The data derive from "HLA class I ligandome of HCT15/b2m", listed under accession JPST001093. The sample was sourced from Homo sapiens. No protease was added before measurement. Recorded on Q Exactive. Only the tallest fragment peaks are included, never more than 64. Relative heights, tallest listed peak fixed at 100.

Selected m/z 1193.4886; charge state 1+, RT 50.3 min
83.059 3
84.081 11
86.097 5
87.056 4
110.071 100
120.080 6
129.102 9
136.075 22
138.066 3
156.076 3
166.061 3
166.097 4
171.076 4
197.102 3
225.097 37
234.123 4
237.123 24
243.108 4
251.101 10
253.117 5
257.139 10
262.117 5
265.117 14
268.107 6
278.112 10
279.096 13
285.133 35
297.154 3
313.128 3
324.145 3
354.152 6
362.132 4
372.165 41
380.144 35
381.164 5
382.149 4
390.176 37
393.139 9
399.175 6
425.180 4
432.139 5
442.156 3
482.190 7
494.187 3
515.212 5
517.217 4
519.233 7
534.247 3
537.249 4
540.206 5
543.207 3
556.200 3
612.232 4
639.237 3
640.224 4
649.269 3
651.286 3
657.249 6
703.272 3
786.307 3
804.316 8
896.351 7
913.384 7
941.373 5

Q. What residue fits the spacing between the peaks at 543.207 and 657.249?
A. The spacing of 114.042 matches asparagine (N), whose residue mass is 114.043.

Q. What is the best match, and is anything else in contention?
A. TYDYNFHSF
Match confidence: 0.99

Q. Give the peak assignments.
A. 87.056 Imm-N, 110.071 Imm-H, 120.080 Imm-F, 136.075 Imm-Y, 197.102 internal HS-28, 225.097 internal HS, 234.123 internal NF-28, 237.123 a2, 251.101 internal YD-28, 253.117 y2, 257.139 internal FH-28, 262.117 internal NF, 265.117 b2, 278.112 internal YN, 279.096 internal YD, 285.133 internal FH, 372.165 y3-18, 380.144 b3, 390.176 y3, 393.139 internal DYN, 399.175 internal NFH, 425.180 internal YNF, 442.156 internal YDY, 515.212 a4, 519.233 y4-18, 537.249 y4, 540.206 internal DYNF, 543.207 b4, 556.200 internal YDYN, 639.237 b5-18, 640.224 b5-17, 651.286 y5, 657.249 b5, 786.307 b6-18, 804.316 b6, 913.384 a7, 941.373 b7

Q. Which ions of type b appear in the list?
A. b2, b3, b4, b5, b6 and b7.

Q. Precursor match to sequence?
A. The calculated m/z is 1193.4898, so the error is -1.0 ppm.